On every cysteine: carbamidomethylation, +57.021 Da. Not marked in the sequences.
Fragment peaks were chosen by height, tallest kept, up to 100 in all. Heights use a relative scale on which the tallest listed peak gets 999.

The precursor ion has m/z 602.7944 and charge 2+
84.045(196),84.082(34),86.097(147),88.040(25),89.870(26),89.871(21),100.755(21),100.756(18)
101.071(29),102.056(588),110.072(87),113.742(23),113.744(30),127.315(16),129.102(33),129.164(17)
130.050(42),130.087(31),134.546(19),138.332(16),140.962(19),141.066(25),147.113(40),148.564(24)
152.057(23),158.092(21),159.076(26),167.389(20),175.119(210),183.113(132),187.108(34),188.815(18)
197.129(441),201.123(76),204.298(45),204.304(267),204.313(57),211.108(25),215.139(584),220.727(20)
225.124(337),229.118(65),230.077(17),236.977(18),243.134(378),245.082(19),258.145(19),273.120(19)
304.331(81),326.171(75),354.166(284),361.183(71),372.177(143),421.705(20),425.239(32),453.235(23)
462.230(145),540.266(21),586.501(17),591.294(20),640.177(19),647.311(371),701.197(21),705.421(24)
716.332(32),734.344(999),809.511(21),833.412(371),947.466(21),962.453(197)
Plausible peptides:
#1 ELEVSGQTGER: 0.99
Modifications: none; Calculated mass: 1203.5731 Da; Precursor error: +0.9 ppm; Intensity explained: 73%; Backbone bonds with an ion: 7 of 10; Residues whose order the peaks leave open: E1-L2, G6-Q7, G9-E10
Assignments:
84.05  immonium E-H2O
86.10  immonium L/I
101.07  immonium Q
102.06  a1+
141.07  int TG-H2O
158.09  y1-NH3+
159.08  int TG
175.12  y1+
187.11  int VS
201.12  int EV-CO
211.11  int EV-H2O
215.14  a2+
225.12  b2-H2O+
229.12  int EV
243.13  b2+
273.12  int SGQ
354.17  b3-H2O+
361.18  y3+
372.18  b3+
453.24  b4-H2O+
462.23  y4+
540.27  b5-H2O+
647.31  y6+
716.33  y7-H2O+
734.34  y7+
833.41  y8+
962.45  y9+

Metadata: The proteins had been digested by trypsin. Instrument | Q Exactive.